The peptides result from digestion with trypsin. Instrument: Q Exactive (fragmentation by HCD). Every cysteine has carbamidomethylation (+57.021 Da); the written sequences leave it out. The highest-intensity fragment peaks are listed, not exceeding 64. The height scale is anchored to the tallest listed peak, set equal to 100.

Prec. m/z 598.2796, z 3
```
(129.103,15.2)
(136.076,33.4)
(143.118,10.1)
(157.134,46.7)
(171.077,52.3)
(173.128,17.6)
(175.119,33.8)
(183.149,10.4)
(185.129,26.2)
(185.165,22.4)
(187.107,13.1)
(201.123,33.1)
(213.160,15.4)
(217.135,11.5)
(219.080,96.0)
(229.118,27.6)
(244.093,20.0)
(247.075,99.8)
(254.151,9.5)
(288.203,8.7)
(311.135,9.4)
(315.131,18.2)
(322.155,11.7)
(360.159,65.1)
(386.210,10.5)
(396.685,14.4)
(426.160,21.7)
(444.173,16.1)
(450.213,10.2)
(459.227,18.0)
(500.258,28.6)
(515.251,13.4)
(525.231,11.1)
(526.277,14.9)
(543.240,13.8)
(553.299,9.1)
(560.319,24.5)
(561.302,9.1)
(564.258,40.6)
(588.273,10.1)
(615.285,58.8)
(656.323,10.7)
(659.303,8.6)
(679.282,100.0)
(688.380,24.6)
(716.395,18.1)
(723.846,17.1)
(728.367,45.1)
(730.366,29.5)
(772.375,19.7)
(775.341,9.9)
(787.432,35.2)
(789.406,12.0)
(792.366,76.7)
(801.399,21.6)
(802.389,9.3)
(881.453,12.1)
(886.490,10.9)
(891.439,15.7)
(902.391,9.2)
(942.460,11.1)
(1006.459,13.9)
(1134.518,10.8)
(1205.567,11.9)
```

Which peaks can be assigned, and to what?
175.12 → y1
185.17 → int(LV-28)
201.12 → int(VE-28)
213.16 → int(LV)
219.08 → a2
229.12 → int(VE)
244.09 → int(GAD)
247.08 → b2
315.13 → int(AGAD)
322.16 → y2
360.16 → b3
396.69 → y6(2+)
450.21 → y3
459.23 → b4
500.26 → y4-64
564.26 → y4
588.27 → b5
615.29 → y5-64
659.30 → b6
679.28 → y5
728.37 → y6-64
775.34 → y6-17
792.37 → y6
891.44 → y7
902.39 → b9
942.46 → y8-64
1006.46 → y8
1134.52 → y10
1205.57 → y11

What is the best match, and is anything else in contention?
  DMLVEAGADVLDNQM[Oxidation]R (0.99)

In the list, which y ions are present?
y1, y2, y3, y4, y5, y6, y7, y8, y10 and y11.

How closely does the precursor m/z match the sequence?
The error is +2.1 ppm, given a calculated m/z of 598.2783.

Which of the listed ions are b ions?
b2, b3, b4, b5, b6 and b9.